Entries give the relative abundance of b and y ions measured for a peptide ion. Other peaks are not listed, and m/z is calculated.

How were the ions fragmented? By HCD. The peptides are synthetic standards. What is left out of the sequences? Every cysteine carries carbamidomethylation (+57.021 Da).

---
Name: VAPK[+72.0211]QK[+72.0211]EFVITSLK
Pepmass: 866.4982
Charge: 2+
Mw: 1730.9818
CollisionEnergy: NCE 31
masses: [147.113,171.113,260.197,268.166,347.229,448.277,468.282,468.774,561.361,596.340,632.861,660.429,693.387,732.919,781.445,807.497,936.540,1072.567,1136.656,1264.715,1464.831,1561.884]
heights: [18,12,13,1,14,17,2,1,9,2,1,3,1,7,100,7,7,2,11,19,4,2]
ion: ["y(1)+","b(2)+","y(2)+","b(3)+","y(3)+","y(4)+","b(4)+","y(8)++","y(5)+","b(5)+","y(10)++","y(6)+","b(11)++","y(11)++","y(12)++","y(7)+","y(8)+","b(8)+","y(9)+","y(10)+","y(11)+","y(12)+"]

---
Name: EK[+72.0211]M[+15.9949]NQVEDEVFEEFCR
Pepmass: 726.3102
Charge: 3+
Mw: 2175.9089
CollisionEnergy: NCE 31
masses: [175.119,296.126,330.166,360.155,531.724,591.244,611.261,615.758,719.303,719.314,729.814,740.303,793.843,818.371,850.865,887.372,1062.441,1191.483]
heights: [100,10,21,17,5,2,4,3,27,27,21,1,5,11,6,2,17,8]
ion: ["y(1)+","b(4)++","b(2)+","b(5)++","b(8)++","b(4)+","y(4)+","y(9)++","b(5)+","b(11)++","y(11)++","y(5)+","y(12)++","b(6)+","y(13)++","y(6)+","b(8)+","b(9)+"]

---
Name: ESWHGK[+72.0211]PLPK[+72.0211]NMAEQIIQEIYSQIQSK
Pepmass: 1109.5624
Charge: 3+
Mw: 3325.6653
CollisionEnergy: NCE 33
masses: [147.113,234.145,362.203,427.224,690.378,775.377,797.358,810.896,853.441,939.446,966.525,1007.495,1095.568,1223.627,1336.711]
heights: [46,24,20,15,41,24,44,17,48,17,33,100,27,41,48]
ion: ["y(1)+","y(2)+","y(3)+","y(7)++","y(6)+","b(12)++","b(6)+","b(13)++","y(7)+","b(15)++","y(8)+","b(8)+","y(9)+","y(10)+","y(11)+"]

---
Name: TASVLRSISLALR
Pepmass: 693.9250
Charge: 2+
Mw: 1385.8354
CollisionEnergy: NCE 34
masses: [173.092,175.119,260.124,288.203,359.240,559.356,915.526,1028.610,1099.647]
heights: [1,9,3,2,5,10,100,35,21]
ion: ["b(2)+","y(1)+","b(3)+","y(2)+","y(3)+","y(5)+","b(9)+","b(10)+","b(11)+"]

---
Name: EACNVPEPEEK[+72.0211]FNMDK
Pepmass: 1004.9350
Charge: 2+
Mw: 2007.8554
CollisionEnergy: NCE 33
masses: [147.113,507.223,854.408,1209.546,1435.641]
heights: [10,16,12,66,100]
ion: ["y(1)+","y(4)+","y(6)+","y(9)+","y(11)+"]

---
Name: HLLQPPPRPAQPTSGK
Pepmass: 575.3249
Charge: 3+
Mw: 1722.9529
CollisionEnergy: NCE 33
masses: [147.113,204.134,251.150,291.166,364.234,489.267,492.293,554.325,568.315,616.841,618.354,737.412,785.415,789.431,793.954,1038.569,1135.622,1232.675]
heights: [12,13,65,15,14,12,24,3,27,100,9,15,5,5,12,5,15,33]
ion: ["y(1)+","y(2)+","b(2)+","y(3)+","b(3)+","y(5)+","b(4)+","b(10)++","y(11)++","y(12)++","b(11)++","y(14)++","y(8)+","b(15)++","y(15)++","y(10)+","y(11)+","y(12)+"]

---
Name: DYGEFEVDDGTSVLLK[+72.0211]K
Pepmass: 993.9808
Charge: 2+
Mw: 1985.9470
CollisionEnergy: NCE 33
masses: [147.113,279.098,336.119,347.229,460.313,465.162,573.397,612.230,672.465,741.273,759.497,860.545,917.567,1032.594,1147.620,1246.689,1375.731,1522.800]
heights: [23,80,70,100,65,26,55,10,9,8,25,10,27,18,54,33,14,14]
ion: ["y(1)+","b(2)+","b(3)+","y(2)+","y(3)+","b(4)+","y(4)+","b(5)+","y(5)+","b(6)+","y(6)+","y(7)+","y(8)+","y(9)+","y(10)+","y(11)+","y(12)+","y(13)+"]

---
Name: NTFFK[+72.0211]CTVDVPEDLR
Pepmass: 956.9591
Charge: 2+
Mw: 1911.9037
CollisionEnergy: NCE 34
masses: [175.119,216.098,288.203,363.166,403.230,510.235,629.325,710.351,728.394,843.421,942.489,1043.537]
heights: [31,33,89,29,7,9,100,4,73,39,17,39]
ion: ["y(1)+","b(2)+","y(2)+","b(3)+","y(3)+","b(4)+","y(5)+","b(5)+","y(6)+","y(7)+","y(8)+","y(9)+"]

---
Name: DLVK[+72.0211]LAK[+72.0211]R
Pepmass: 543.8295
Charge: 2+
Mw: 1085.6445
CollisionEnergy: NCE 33
masses: [175.119,229.118,328.187,375.235,380.240,429.774,446.272,528.303,559.356,641.387,712.424,759.472,858.541]
heights: [15,53,8,11,10,11,41,4,80,1,1,100,45]
ion: ["y(1)+","b(2)+","b(3)+","y(2)+","y(5)++","y(6)++","y(3)+","b(4)+","y(4)+","b(5)+","b(6)+","y(5)+","y(6)+"]

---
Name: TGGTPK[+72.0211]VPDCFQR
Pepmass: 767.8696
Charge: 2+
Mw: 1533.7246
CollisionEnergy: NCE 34
masses: [159.076,175.119,216.098,317.146]
heights: [16,100,47,17]
ion: ["b(2)+","y(1)+","b(3)+","b(4)+"]

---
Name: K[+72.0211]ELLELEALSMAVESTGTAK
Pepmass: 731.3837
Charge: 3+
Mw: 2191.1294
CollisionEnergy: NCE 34
masses: [147.113,218.150,319.198,330.166,376.219,399.734,443.250,464.255,477.267,499.774,556.334,564.299,599.832,685.377,693.341,792.410,798.461,863.447,927.503,994.487,998.540,1081.519,1111.625,1194.604,1198.656,1265.641]
heights: [13,14,14,25,26,7,31,30,24,22,15,58,17,49,82,87,37,100,54,45,67,62,6,8,5,6]
ion: ["y(1)+","y(2)+","y(3)+","b(2)+","y(4)+","b(6)++","b(3)+","b(7)++","y(5)+","b(8)++","b(4)+","y(6)+","b(10)++","b(5)+","y(7)+","y(8)+","b(6)+","y(9)+","b(7)+","y(10)+","b(8)+","y(11)+","b(9)+","y(12)+","b(10)+","y(13)+"]

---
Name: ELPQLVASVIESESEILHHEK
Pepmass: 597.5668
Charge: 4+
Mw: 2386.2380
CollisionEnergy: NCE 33
masses: [147.113,243.134,276.155,388.724,413.214,468.245,496.762,550.273,561.283,581.329,604.799,663.357,669.320,680.398,725.862,751.435,775.396,776.441,818.912,838.467,854.431,905.484,937.535,992.516,1121.559,1208.591,1337.633,1450.717]
heights: [15,63,22,5,65,29,30,66,7,45,72,52,100,20,85,10,15,28,23,10,32,19,6,65,26,55,33,14]
ion: ["y(1)+","b(2)+","y(2)+","y(6)++","y(3)+","b(4)+","y(8)++","y(4)+","y(9)++","b(5)+","y(10)++","y(5)+","y(11)++","b(6)+","y(12)++","b(7)+","y(13)++","y(6)+","y(14)++","b(8)+","y(15)++","y(7)+","b(9)+","y(8)+","y(9)+","y(10)+","y(11)+","y(12)+"]

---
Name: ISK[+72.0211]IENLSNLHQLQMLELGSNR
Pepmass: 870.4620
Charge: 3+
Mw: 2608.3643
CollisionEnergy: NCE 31
masses: [175.119,201.123,217.111,289.162,376.194,379.208,394.717,401.239,433.215,460.237,479.266,514.324,524.266,546.299,643.366,661.359,675.342,713.367,725.388,757.409,769.909,781.930,788.426,826.930,845.960,870.446,911.480,919.467,926.989,984.010,1047.525,1048.531,1071.568,1105.073,1160.609,1184.652,1205.131,1248.647,1288.668,1321.711,1425.727,1449.770,1538.811,1562.854,1652.854,1690.912,1739.886,1852.970]
heights: [18,23,1,13,8,4,1,84,41,1,1,14,2,39,4,1,37,21,4,6,6,2,31,5,2,80,1,38,17,38,40,100,3,56,39,1,11,16,27,1,23,1,4,1,1,1,5,1]
ion: ["y(1)+","b(2)+","y(4)++","y(2)+","y(3)+","b(6)++","y(7)++","b(3)+","y(4)+","y(8)++","b(8)++","b(4)+","y(9)++","y(5)+","b(5)+","b(11)++","y(6)+","y(12)++","b(12)++","b(6)+","y(13)++","b(13)++","y(7)+","y(14)++","b(14)++","y(15)++","b(15)++","y(8)+","y(16)++","y(17)++","y(9)+","y(18)++","b(9)+","y(19)++","y(10)+","b(10)+","y(20)++","y(21)++","y(11)+","b(11)+","y(12)+","b(12)+","y(13)+","b(13)+","y(14)+","b(14)+","y(15)+","y(16)+"]